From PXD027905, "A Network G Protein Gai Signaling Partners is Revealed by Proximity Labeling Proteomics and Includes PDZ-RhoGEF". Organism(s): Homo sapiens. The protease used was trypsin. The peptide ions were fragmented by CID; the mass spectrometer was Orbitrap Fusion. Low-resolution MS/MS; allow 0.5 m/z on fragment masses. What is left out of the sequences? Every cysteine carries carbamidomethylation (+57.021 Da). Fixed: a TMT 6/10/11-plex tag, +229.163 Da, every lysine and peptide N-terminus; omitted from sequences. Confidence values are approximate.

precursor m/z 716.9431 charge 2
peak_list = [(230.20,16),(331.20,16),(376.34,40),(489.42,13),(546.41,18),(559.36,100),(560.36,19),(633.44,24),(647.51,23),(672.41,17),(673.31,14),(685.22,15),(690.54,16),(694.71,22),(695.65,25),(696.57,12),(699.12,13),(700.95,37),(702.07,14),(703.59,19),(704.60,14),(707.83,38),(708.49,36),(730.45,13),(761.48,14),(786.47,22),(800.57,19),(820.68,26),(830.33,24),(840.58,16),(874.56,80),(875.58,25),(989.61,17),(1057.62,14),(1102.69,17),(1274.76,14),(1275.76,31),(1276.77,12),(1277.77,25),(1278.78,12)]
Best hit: TLDLQSGLK (99%)
Calculated monoisotopic mass: 1431.8703 Da | Error: +1.0 ppm | Bonds covered: 8 of 8 | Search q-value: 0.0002 | Source protein: Zinc finger protein 106 (ZNF106, Q9H2Y7) | Precursor neutral mass: 1431.872 Da | Order not fixed by the main ion series: none
Peak identities: y1 376.34 | y2 489.42 | y3 546.41 | y4 633.44 | y5 761.48 | y6 874.56 | y7 989.61 | y8 1102.69 | b1 331.20 | b3 559.36 | b4 672.41 | b5 800.57 | b8 1057.62 | precursor-H2O++ 707.83 | b3 isotope 560.36 | y6 isotope 875.58